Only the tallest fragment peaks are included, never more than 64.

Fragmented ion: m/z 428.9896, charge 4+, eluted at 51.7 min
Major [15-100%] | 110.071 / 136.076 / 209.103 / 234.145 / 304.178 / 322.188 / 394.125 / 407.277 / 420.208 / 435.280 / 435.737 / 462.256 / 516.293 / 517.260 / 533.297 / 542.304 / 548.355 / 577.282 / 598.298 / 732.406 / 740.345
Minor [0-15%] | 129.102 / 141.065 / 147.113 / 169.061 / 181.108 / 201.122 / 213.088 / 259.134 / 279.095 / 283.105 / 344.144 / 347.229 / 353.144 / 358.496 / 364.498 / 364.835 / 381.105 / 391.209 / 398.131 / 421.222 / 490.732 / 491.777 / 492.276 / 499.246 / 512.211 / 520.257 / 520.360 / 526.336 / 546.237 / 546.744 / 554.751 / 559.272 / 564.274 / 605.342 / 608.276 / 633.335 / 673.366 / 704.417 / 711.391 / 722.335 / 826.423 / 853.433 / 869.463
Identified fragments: {"147.113": "y1 +K", "420.208": "y4 +DGT", "517.260": "y5 +P", "259.134": "y5++", "391.209": "b3 +RYA", "520.257": "b4 +E", "633.335": "b5 +I", "732.406": "b6 +V", "869.463": "b7 +H", "491.777": "b8++ +L", "542.304": "b9++ +T", "129.102": "y1-H2O", "499.246": "y5-H2O", "533.297": "b9-H2O++", "605.342": "a5", "110.071": "Imm-H", "136.076": "Imm-Y"}
Best match: RYAEIVHLTLPDGTK (very strong, 99%)
Formula: C77H125N21O23
Explained intensity: 31%
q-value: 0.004
Protein's organism: Rattus norvegicus
Neutral mass: 1711.929 Da
Cleavage: one end was not made by the enzyme

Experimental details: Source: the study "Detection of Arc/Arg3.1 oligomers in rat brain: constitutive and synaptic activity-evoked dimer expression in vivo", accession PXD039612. Derived from Rattus norvegicus. Proteins were proteolysed with trypsin. Instrument = Orbitrap Exploris 480; fragmentation = HCD.